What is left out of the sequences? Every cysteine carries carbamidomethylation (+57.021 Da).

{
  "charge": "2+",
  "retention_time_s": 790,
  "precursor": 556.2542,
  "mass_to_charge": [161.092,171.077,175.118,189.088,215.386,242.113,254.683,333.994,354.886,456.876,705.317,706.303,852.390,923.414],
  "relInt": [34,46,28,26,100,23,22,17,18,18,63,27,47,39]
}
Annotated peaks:
y1+	175.118
y6+	705.317
y7+	852.390
y8+	923.414
b2+	189.088
b2-H2O+	171.077
b3-H2O+	242.113
a2+	161.092
Best match: TSAFGDDKDR (prob. 90%)
Theoretical neutral mass: 1110.4942 Da
Cleavages seen: 4 of 9
Source protein: Arginine--tRNA ligase (argS, P9WFW5)
Order not fixed by the main ion series: T1-S2, G5-D9

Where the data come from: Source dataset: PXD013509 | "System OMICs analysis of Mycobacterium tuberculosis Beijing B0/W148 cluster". Taxonomy: Mycobacterium tuberculosis. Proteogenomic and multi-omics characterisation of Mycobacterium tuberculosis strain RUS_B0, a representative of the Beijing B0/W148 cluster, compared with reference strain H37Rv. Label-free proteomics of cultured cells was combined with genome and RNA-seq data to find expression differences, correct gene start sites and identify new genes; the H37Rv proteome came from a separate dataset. Digested with trypsin. MS used: Q Exactive.